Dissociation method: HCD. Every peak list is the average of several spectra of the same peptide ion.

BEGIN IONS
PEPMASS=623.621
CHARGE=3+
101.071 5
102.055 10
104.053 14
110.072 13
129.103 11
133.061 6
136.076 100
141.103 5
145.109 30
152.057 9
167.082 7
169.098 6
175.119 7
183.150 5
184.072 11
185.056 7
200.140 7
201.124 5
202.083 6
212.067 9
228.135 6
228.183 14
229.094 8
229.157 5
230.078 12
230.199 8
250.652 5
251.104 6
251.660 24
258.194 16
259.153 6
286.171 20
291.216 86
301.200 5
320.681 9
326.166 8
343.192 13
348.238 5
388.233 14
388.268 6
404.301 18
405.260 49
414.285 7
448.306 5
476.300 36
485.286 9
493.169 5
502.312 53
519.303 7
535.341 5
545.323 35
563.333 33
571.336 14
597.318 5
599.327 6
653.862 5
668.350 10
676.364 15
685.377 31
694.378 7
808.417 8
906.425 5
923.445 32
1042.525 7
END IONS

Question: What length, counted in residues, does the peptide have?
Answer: 13 amino acid residues.

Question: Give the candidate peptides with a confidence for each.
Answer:
1. [iTRAQ4plex]-LFASMNDYNS[Phospho]PNK[iTRAQ4plex]: 99%

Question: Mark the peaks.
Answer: 291.216 y1 +K[iTRAQ4plex]; 502.312 y3 +PN; 251.660 y3++; 258.194 b1 +[iTRAQ4plex]-L; 405.260 b2 +F; 476.300 b3 +A; 563.333 b4 +S; 694.378 b5 +M; 808.417 b6 +N; 923.445 b7 +D; 388.233 y2-NH3; 485.286 y3-NH3; 571.336 y4-H3PO4; 286.171 y4-H3PO4++; 685.377 y5-H3PO4; 343.192 y5-H3PO4++; 545.323 b4-H2O; 676.364 b5-H2O; 906.425 b7-NH3; 230.199 a1; 448.306 a3; 535.341 a4; 202.083 internal-ND-CO; 230.078 internal-ND; 104.053 imm M; 136.076 imm Y; 145.109 whole tag

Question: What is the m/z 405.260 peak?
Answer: At m/z 405.260 the ion is b2, which denotes the first 2 residues (LF), charge 1+.

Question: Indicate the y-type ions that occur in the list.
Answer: y1 and y3.

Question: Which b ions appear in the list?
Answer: b1, b2, b3, b4, b5, b6 and b7.